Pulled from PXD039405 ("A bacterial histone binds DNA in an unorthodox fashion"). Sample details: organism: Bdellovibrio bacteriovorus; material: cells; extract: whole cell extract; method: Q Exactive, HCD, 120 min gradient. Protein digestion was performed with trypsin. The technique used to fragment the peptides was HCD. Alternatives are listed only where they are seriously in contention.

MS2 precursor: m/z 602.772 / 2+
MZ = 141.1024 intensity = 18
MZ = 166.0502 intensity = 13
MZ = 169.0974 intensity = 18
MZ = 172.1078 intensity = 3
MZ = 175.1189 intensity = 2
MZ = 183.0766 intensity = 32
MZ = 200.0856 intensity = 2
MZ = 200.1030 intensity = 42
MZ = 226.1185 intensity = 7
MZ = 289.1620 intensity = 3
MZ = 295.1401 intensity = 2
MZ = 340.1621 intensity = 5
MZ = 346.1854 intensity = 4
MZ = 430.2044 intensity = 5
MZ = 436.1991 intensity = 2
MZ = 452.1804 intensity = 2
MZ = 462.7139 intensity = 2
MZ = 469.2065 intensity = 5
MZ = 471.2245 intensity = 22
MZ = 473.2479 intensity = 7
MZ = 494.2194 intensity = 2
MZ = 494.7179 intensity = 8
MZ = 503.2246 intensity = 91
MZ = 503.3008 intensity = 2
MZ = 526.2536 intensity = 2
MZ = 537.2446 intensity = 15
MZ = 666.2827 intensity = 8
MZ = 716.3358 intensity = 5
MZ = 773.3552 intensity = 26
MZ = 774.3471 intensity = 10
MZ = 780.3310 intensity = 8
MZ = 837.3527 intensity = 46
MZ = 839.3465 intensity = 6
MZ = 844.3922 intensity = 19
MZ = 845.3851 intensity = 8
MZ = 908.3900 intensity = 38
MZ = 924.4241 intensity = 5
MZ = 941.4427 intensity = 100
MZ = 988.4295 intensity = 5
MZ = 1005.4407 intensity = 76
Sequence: AQPAGNETM(ox)NR
Estimated probability: 0.99
Not ruled out: n/a
Chemical formula: C46H77N17O19S | Calculated monoisotopic mass: 1203.5302 Da | Share of listed intensity explained: 89% | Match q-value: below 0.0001 | Organism: Bdellovibrio bacteriovorus
Explained peaks:
MZ = 141.1024 intensity = 18 ann = internal PA-CO
MZ = 166.0502 intensity = 13 ann = n/a
MZ = 169.0974 intensity = 18 ann = internal PA
MZ = 172.1078 intensity = 3 ann = a2
MZ = 175.1189 intensity = 2 ann = y1
MZ = 183.0766 intensity = 32 ann = b2-NH3
MZ = 200.0856 intensity = 2 ann = n/a
MZ = 200.1030 intensity = 42 ann = b2
MZ = 226.1185 intensity = 7 ann = internal QP
MZ = 289.1620 intensity = 3 ann = y2
MZ = 295.1401 intensity = 2 ann = n/a
MZ = 340.1621 intensity = 5 ann = internal PAGN
MZ = 346.1854 intensity = 4 ann = n/a
MZ = 430.2044 intensity = 5 ann = n/a
MZ = 436.1991 intensity = 2 ann = y3
MZ = 452.1804 intensity = 2 ann = n/a
MZ = 462.7139 intensity = 2 ann = n/a
MZ = 469.2065 intensity = 5 ann = internal PAGNE
MZ = 471.2245 intensity = 22 ann = y9-CH4SO(2+)
MZ = 473.2479 intensity = 7 ann = y4-CH4SO
MZ = 494.2194 intensity = 2 ann = y9-H2O(2+)
MZ = 494.7179 intensity = 8 ann = n/a
MZ = 503.2246 intensity = 91 ann = y9(2+)
MZ = 503.3008 intensity = 2 ann = n/a
MZ = 526.2536 intensity = 2 ann = n/a
MZ = 537.2446 intensity = 15 ann = y4
MZ = 666.2827 intensity = 8 ann = y5
MZ = 716.3358 intensity = 5 ann = y6-CH4SO
MZ = 773.3552 intensity = 26 ann = y7-CH4SO
MZ = 774.3471 intensity = 10 ann = n/a
MZ = 780.3310 intensity = 8 ann = y6
MZ = 837.3527 intensity = 46 ann = y7
MZ = 839.3465 intensity = 6 ann = n/a
MZ = 844.3922 intensity = 19 ann = y8-CH4SO
MZ = 845.3851 intensity = 8 ann = n/a
MZ = 908.3900 intensity = 38 ann = y8
MZ = 924.4241 intensity = 5 ann = n/a
MZ = 941.4427 intensity = 100 ann = y9-CH4SO
MZ = 988.4295 intensity = 5 ann = n/a
MZ = 1005.4407 intensity = 76 ann = y9